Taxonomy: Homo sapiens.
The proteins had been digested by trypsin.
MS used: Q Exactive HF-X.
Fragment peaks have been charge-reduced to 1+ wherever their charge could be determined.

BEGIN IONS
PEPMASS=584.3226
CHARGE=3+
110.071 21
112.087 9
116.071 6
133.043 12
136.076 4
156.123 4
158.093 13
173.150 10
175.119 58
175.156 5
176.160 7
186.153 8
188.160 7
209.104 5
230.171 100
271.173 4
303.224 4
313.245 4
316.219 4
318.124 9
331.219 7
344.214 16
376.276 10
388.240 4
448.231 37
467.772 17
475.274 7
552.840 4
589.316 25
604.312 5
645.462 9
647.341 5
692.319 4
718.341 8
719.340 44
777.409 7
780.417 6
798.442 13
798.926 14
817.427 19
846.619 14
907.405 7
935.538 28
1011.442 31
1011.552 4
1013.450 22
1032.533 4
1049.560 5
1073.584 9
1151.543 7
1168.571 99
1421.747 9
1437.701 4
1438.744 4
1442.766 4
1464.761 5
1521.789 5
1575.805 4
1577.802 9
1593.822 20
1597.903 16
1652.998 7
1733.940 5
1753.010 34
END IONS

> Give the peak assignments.
Imm-R-NH3 at 112.087; Imm-C(cam) at 133.043; y1-NH3 at 158.093; y1 at 175.119; intact tag at 230.171; a1 at 303.224; b1 at 331.219; b2 at 388.240; y5++ at 467.772; b3 at 475.274; b4 at 589.316; y3 at 645.462; int. C[Carbamidomethyl]EK[TMT6plex] at 647.341; b10-NH3++ at 780.417; b6 at 817.427; y6-NH3 at 1032.533; y6 at 1049.560

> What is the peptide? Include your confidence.
[TMT6plex]-TGSNIDC[Carbamidomethyl]EK[TMT6plex]LR [99%]

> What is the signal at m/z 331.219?
The signal at m/z 331.219 corresponds to b1, namely the first residue (T), charge 1+.

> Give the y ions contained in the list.
y1, y3, y5 and y6.

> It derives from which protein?
Caspase-9 (CASP9, P55211), residues 181 to 191.

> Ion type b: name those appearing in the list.
b1, b2, b3, b4 and b6.